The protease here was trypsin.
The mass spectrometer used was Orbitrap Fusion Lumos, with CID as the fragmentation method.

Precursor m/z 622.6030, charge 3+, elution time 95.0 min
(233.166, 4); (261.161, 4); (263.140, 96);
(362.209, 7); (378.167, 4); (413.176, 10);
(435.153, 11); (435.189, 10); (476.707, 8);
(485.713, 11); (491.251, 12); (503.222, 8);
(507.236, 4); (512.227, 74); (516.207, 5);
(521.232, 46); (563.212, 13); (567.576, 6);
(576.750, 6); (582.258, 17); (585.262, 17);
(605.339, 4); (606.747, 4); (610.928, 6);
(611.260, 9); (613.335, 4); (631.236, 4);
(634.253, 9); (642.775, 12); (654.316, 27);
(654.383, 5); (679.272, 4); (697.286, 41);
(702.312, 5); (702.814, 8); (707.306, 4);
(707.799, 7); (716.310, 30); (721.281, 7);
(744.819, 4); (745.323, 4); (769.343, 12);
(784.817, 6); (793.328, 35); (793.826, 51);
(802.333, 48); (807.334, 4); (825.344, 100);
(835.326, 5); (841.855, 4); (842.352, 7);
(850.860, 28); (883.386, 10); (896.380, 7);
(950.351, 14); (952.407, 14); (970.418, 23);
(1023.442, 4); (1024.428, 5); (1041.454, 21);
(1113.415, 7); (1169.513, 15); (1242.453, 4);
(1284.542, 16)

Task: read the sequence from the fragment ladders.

Precursor neutral mass is 1864.787 Da (m/z 622.6030, charge state 3+).

From the C-terminus, the y series, with water plus one proton (19.018) as its origin:
y2 263.140: +244.122 = possibly F + P, or L/I + M (order not shown)
y3 378.167: +115.027 = D
y4 435.189: +57.022 = G
y5 582.258: +147.069 = F
y6 697.286: +115.028 = D
y7 825.344: +128.058 = Q
y8 896.380: +71.036 = A
Delta mass, final y ion to intact peptide (MH+): 969.41 = a gap that this step does not resolve

b ions read from the N-terminal end; the starting point is a proton (1.007):
b2 261.161: +260.154 = possibly F + L/I (order not shown)
b3 362.209: +101.048 = T
b4 491.251: +129.042 = E
b5 654.316: +163.065 = Y
b6 769.343: +115.027 = D
b7 883.386: +114.043 = N
b8 970.418: +87.032 = S
b9 1041.454: +71.036 = A
b10 1169.513: +128.059 = Q
b11 1284.542: +115.029 = D

Reading, N- to C-terminus: <gap 260.154>TEYDNSAQDFGD<gap 244.122> (unresolved stretches are given as masses).

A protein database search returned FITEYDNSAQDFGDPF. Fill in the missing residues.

FI weighs 260.152, for the gap of 260.154.
PF weighs 244.121, for the gap of 244.122.
Peptide mass: 1864.779 Da (calculated).

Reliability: 0.99
Peak identities: 233.166 [a2] | 261.161 [b2] | 263.140 [y2] | 362.209 [b3] | 378.167 [y3] | 435.153 [internal DFGD] | 435.189 [y4] | 491.251 [b4] | 582.258 [y5] | 654.316 [b5] | 679.272 [y6-H2O] | 697.286 [y6] | 769.343 [b6] | 807.334 [y7-H2O] | 825.344 [y7] | 883.386 [b7] | 896.380 [y8] | 952.407 [b8-H2O] | 970.418 [b8] | 1023.442 [b9-H2O] | 1024.428 [b9-NH3] | 1041.454 [b9] | 1169.513 [b10] | 1284.542 [b11]